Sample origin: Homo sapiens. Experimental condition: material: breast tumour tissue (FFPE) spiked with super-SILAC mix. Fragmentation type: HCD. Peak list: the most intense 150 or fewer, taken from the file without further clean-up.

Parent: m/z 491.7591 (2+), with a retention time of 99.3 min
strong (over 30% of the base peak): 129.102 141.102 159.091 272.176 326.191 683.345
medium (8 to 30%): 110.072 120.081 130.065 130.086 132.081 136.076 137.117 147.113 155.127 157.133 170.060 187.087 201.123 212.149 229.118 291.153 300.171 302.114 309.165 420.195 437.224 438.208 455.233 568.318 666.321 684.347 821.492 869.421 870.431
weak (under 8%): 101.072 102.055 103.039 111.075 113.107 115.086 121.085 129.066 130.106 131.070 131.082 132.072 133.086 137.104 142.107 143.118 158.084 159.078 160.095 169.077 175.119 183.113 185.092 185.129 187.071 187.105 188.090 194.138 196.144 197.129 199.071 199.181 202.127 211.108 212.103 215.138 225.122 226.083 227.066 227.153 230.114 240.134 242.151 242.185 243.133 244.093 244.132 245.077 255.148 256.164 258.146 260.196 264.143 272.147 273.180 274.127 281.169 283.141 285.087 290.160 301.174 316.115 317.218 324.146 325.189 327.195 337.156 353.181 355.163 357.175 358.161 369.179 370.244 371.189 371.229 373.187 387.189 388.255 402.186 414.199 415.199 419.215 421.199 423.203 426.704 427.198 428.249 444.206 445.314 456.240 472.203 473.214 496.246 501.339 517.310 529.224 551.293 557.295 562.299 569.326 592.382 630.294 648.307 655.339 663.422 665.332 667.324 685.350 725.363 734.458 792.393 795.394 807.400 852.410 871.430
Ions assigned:
147.11 → y1 +K
260.20 → y2 +L
317.22 → y3 +G
568.32 → y5 +NH
683.35 → y6 +N[+0.9840]
869.42 → y7 +W
300.17 → b2 +LW
415.20 → b3 +N[+0.9840]
129.10 → y1-H2O
130.09 → y1-NH3
242.19 → y2-H2O
551.29 → y5-NH3
666.32 → y6-NH3
426.70 → y7-NH3^2
272.18 → a2
110.07 → imm H
159.09 → imm W
111.08 → imm H isotope
130.11 → y1-H2O isotope
160.10 → imm W isotope
273.18 → a2 isotope
301.17 → b2 isotope
569.33 → y5 isotope
667.32 → y6-NH3 isotope
684.35 → y6 isotope
685.35 → y6 2nd isotope
870.43 → y7 isotope
871.43 → y7 2nd isotope
Best hit: LWN[+0.9840]NHGLK (prob. 99%)
Modified residues: deamidation on N3
Chemical formula: C45H67N13O12
Monoisotopic mass: 981.5032 Da
Error: +0.4 ppm
Neutral mass: 981.504 Da
Order taken from the database: N4-H5